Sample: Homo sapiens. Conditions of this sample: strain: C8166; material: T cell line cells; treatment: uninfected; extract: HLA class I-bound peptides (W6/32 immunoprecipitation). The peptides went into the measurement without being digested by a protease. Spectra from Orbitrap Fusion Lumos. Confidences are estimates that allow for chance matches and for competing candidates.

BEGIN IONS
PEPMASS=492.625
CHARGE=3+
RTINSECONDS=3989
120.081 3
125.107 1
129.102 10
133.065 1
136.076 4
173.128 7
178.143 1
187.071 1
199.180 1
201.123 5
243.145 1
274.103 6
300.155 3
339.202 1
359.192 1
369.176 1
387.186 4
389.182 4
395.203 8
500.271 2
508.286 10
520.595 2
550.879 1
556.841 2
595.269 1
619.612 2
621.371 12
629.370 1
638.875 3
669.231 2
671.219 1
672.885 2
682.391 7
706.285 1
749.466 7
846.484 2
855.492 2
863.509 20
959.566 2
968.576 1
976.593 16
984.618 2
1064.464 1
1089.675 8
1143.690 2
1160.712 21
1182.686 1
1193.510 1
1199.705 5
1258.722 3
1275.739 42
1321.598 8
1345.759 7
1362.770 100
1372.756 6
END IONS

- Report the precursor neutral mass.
  By the relation M = (m/z − 1.00728) × 3, M is 1474.853 Da.

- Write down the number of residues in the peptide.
  It contains 13 residues.

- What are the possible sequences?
  LSDALLNKLIGRY (prob. 99%)

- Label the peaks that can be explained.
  {"immonium Y": 136.076, "a2": 173.128, "int(DA)": 187.071, "b2": 201.123, "int(NK)": 243.145, "int(SDA)": 274.103, "int(DAL)": 300.155, "a4": 359.192, "b4-H2O": 369.176, "b4": 387.186, "y3": 395.203, "b5": 500.271, "y4": 508.286, "y5": 621.371, "y11-H2O²⁺": 629.370, "y12-H2O²⁺": 672.885, "y6": 749.466, "y7-NH3": 846.484, "b8": 855.492, "y7": 863.509, "y8-NH3": 959.566, "b9": 968.576, "y8": 976.593, "y9": 1089.675, "y10-NH3": 1143.690, "y10": 1160.712, "y11-NH3": 1258.722, "y11": 1275.739, "y12": 1362.770}

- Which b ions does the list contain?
  b2, b4, b5, b8 and b9.

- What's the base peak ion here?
  m/z 1362.770 corresponds to y12, i.e. the last 12 residues (SDALLNKLIGRY), charge 1+.